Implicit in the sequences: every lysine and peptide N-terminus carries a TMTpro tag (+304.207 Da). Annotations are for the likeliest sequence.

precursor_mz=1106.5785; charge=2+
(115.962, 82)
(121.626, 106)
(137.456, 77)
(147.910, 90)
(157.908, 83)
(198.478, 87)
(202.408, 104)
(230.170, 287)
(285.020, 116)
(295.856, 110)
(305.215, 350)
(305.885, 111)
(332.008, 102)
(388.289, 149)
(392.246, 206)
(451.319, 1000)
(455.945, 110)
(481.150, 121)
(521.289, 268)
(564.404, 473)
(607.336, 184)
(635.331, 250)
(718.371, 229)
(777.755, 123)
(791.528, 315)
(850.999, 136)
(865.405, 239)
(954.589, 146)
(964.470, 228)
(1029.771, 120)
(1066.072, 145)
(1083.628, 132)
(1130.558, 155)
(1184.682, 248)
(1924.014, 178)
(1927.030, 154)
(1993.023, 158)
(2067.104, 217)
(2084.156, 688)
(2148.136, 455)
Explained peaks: 451.32 y1 +K; 564.40 y2 +L; 791.53 y4 +NL; 954.59 y5 +Y; 1083.63 y6 +E; 1184.68 y7 +T; 392.25 b1 +S; 521.29 b2 +E; 635.33 b3 +N; 718.37 b4-CH4SO; 865.41 b5-CH4SO; 964.47 b6-CH4SO; 607.34 a3; 305.22 tag ion
Possible peptides:
  SENM[+15.9949]M[+15.9949]VTEYNLLK (99%)
Molecular formula: C83[13C]14H160N18[15N]4O31S2
Theoretical neutral mass: 2211.1412 Da
Precursor error: +0.5 ppm
Explained intensity: 50%
Protein's organism: Mus musculus
Stretches of unproven order: M4-V6, N10-L11

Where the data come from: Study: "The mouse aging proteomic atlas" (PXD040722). Species sampled: Mus musculus. Experimental condition: strain: C57BL/6J; genotype: wild type; mixed in run: ages 6, 15, 24 and 30 months. Proteins were subjected to digestion with trypsin. Measured on Orbitrap Fusion Lumos.